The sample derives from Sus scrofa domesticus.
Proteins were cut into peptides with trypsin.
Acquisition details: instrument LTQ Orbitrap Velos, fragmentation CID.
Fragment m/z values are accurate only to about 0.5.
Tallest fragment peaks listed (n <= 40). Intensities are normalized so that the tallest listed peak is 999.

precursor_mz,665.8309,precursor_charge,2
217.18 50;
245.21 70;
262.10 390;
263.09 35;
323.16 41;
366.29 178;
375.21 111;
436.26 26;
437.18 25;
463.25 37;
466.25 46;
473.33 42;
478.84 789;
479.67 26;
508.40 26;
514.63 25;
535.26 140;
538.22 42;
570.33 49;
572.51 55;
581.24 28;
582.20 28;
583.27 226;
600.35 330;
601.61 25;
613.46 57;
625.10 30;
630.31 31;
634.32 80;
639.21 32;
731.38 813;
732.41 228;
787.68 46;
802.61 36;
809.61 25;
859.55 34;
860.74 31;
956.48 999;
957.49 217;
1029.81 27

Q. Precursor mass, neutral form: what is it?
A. That works out to 1329.647 Da: (m/z − 1.00728) × 2.

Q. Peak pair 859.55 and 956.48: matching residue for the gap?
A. The interval measures 96.93 and matches proline (P), residue mass 97.05.

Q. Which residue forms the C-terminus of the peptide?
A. Arginine, i.e. R.

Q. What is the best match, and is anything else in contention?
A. {"FNIPGAPPASM[+15.9949]GR": "very strong, 99%"}

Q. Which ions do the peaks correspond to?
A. 245.21 (b2-NH3), 262.10 (b2), 366.29 (y7++), 375.21 (b3), 466.25 (y4), 478.84 (y10++), 535.26 (y11++), 583.27 (b6-NH3), 600.35 (b6), 634.32 (y6), 731.38 (y7), 732.41 (y7 isotope), 859.55 (y9), 956.48 (y10), 957.49 (y10 isotope)

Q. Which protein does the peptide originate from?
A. Rab GDP dissociation inhibitor beta (GDI2, Q6Q7J2), residues 56 to 68 (not unique: other genes encoding it, 9).